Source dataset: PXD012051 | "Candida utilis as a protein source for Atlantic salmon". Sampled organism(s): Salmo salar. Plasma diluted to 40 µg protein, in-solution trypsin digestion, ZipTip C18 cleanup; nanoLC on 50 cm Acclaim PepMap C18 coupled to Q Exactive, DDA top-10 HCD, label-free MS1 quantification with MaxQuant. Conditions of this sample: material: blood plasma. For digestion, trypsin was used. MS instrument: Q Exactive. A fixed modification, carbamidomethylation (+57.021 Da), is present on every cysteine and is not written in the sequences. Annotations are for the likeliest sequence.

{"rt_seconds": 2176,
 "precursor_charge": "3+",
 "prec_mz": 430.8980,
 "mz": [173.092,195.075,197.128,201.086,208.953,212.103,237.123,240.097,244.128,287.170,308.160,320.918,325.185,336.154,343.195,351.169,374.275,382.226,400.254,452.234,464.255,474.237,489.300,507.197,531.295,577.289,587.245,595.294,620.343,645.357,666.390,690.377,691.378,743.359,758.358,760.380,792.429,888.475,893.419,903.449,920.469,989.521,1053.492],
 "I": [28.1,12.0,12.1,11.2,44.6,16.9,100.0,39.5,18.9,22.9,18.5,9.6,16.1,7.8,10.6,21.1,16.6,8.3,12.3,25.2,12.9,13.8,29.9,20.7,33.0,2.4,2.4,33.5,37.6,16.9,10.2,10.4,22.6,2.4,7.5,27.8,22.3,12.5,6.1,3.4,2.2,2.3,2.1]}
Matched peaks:
240.097 → b2-H2O+
343.195 → a3+
374.275 → y3+
452.234 → y8-NH3++
474.237 → int(MDKV)
489.300 → y4+
620.343 → y5+
691.378 → y6+
792.429 → y7+
903.449 → y8-NH3+
Interpretation: EQLQTAMDKVK (confidence 0.90)
Monoisotopic mass: 1289.6649 Da; Mass error: +5.6 ppm; Explained intensity: 28%; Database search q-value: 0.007; Neutral mass: 1289.672 Da; Order not fixed by the main ion series: E1-Q4, K9-K11